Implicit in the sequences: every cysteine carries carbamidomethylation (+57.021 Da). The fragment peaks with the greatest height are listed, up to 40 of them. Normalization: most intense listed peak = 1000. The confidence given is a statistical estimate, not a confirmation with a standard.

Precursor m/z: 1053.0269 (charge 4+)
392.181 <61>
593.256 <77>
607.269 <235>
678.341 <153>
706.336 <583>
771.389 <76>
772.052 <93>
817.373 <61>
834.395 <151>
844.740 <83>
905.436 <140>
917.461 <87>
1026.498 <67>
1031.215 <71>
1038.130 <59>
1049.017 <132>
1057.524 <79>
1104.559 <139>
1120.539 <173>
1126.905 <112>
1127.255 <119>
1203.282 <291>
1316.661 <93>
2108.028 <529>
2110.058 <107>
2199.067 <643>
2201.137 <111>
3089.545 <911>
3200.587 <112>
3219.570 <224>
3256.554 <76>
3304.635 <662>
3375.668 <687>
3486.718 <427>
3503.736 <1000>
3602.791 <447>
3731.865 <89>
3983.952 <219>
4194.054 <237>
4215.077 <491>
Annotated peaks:
917.461	y(18)(2+)
2199.067	y(21) +PMH
771.389	y(22)(3+) +I
844.740	y(24)(3+) +GY
3089.545	y(29)
3304.635	y(31) +SQ
3375.668	y(32) +A
3503.736	y(33) +Q
3602.791	y(34) +V
392.181	b(3) +LDY
607.269	b(5) +SQ
706.336	b(6) +V
834.395	b(7) +Q
905.436	b(8) +A
1120.539	b(10) +SQ
2108.028	b(19)
1026.498	y(10)-H2O
3200.587	y(30)-NH3
3486.718	y(33)-NH3
817.373	b(7)-NH3
3219.570	b(30)-NH3
678.341	a(6)
Likeliest peptide: LDYSQVQASQPFLTVGYIPMHPGPDGIRPAPMEPGDVTK, high
Mods: none; Chemical formula: C189H290N48O57S2; Calculated monoisotopic mass: 4208.0711 Da; Precursor error: +1.8 ppm; Cleavages seen: 11 of 38; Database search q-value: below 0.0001; Protein's organism: Caulobacter vibrioides; Precursor neutral mass: 4208.078 Da

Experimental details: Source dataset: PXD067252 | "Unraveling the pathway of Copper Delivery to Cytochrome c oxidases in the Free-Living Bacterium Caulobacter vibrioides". Material from Caulobacter vibrioides NA1000 was analysed. Washed cell pellets lysed by pressure disruption with 0.01% SDS; FASP with DTT/iodoacetamide and overnight trypsin digestion; nanoElute C18 25 cm nano-LC coupled to timsTOF Pro, DDA-PASEF, Mascot search. Recorded for this sample: strain: NA1000; material: whole cells. Protease: trypsin. Acquisition instrument: timsTOF Pro.